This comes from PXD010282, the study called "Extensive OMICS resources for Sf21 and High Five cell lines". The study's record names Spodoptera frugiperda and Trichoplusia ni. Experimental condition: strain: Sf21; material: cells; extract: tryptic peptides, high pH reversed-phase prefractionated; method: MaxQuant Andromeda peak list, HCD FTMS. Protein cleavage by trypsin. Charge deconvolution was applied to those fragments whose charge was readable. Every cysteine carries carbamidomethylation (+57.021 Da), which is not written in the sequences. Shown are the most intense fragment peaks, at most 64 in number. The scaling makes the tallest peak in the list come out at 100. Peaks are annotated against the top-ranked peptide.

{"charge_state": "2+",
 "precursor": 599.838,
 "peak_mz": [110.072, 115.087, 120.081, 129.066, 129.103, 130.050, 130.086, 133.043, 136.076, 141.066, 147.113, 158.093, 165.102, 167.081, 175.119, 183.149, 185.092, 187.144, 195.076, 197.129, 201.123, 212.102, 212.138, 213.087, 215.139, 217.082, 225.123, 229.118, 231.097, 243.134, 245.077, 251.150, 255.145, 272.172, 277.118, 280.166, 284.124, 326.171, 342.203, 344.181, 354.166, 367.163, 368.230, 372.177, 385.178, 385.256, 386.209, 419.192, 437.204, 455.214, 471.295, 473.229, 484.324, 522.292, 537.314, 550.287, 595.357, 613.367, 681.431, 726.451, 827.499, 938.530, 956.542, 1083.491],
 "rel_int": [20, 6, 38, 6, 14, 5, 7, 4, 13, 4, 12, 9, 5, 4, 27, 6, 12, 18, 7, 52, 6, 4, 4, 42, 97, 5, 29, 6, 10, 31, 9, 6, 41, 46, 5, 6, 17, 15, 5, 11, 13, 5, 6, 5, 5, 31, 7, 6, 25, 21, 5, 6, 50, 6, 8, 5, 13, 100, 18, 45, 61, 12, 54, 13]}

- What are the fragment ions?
  613.37 is y5, 215.14 is a2, 827.50 is y7, 956.54 is y8, 484.32 is y4, 272.17 is y2, 726.45 is y6, 213.09 is ET-H2O internal, 255.15 is y2-NH3, 385.26 is y3, 243.13 is b2, 225.12 is b2-H2O, 175.12 is y1, 455.21 is b4-H2O, 354.17 is b3-H2O, 595.36 is y5-H2O, 938.53 is y8-H2O, 344.18 is a3, 231.10 is ET internal, 158.09 is y1-NH3, 229.12 is EV internal, 368.23 is y3-NH3, 201.12 is EV-CO internal, 473.23 is b4, 342.20 is IEV internal, 372.18 is b3

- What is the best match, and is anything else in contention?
  ELETIEVLPR, probability 0.99